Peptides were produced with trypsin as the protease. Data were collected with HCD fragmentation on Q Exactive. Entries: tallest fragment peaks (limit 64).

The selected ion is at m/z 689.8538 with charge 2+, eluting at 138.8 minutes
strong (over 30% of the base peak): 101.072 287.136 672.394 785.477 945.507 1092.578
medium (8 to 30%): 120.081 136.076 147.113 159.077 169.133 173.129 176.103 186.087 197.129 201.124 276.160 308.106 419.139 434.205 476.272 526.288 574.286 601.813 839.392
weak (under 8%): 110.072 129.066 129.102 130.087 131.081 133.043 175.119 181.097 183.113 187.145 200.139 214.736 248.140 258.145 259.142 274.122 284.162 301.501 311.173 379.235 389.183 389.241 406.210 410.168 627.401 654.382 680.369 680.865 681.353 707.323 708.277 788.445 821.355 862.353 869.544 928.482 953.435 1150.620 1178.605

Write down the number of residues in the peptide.
A total of 12 residues.

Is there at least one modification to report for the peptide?
Yes. Present: carbamidomethylation on C5.

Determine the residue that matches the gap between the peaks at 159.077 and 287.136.
A residue mass of 128.059, that of glutamine (Q), matches the observed gap of 128.059.

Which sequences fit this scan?
TGQFC(cam)LPVSLEK - 0.99

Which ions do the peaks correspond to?
- y1, 147.113
- y2, 276.160
- y3, 389.241
- y4, 476.272
- y6, 672.394
- y7, 785.477
- y8, 945.507
- y9, 1092.578
- b2, 159.077
- b3, 287.136
- b4, 434.205
- b6, 707.323
- y1-H2O, 129.102
- y1-NH3, 130.087
- y2-H2O, 258.145
- y6-H2O, 654.382
- y8-NH3, 928.482
- y10-H2O++, 601.813
- a2, 131.081
- a3, 259.142
- a4, 406.210
- internal-PV-CO, 169.133
- internal-SL-CO, 173.129
- internal-SL-H2O, 183.113
- internal-GQ, 186.087
- internal-PV, 197.129
- internal-SL, 201.124
- internal-C(cam)L, 274.122
- internal-PVS, 284.162
- internal-FC(cam), 308.106
- internal-PVSLE, 526.288
- imm Q, 101.072
- imm F, 120.081
- imm C(cam), 133.043